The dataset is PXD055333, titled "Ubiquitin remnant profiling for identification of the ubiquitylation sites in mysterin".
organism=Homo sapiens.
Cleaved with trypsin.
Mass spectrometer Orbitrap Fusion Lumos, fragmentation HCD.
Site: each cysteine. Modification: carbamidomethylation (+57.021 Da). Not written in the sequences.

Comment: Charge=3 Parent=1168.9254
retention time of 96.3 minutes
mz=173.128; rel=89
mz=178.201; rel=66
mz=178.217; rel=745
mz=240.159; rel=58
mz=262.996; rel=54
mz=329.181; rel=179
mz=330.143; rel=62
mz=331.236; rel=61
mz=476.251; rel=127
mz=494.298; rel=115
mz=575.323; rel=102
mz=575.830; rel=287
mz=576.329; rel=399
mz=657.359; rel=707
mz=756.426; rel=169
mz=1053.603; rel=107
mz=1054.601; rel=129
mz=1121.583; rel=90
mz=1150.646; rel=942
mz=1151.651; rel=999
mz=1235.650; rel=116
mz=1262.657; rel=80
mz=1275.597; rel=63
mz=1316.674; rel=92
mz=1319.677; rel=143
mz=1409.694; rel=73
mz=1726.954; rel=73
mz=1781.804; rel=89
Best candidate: SIQFVDWCPTGFK(+114.04)VGINYQPPTVVPGGDLAK (0.90)
Formula: C161H242N40O46S
Mass error: -0.1 ppm
Share of listed intensity explained: 71%
Backbone bonds with an ion: 8 of 30
Order not shown by the fragments: S1-Q3, D6-Q19, P21-V23, P25-D28, L29-K31
Annotated peaks:
  173.128 a2
  329.181 b3
  331.236 y3
  476.251 b4
  494.298 internal PPTVV
  575.323 b5
  575.830 y12^2
  576.329 y12^2 iso1
  657.359 y7
  756.426 y8
  1053.603 y11
  1054.601 y11 iso1
  1150.646 y12
  1151.651 y12 iso1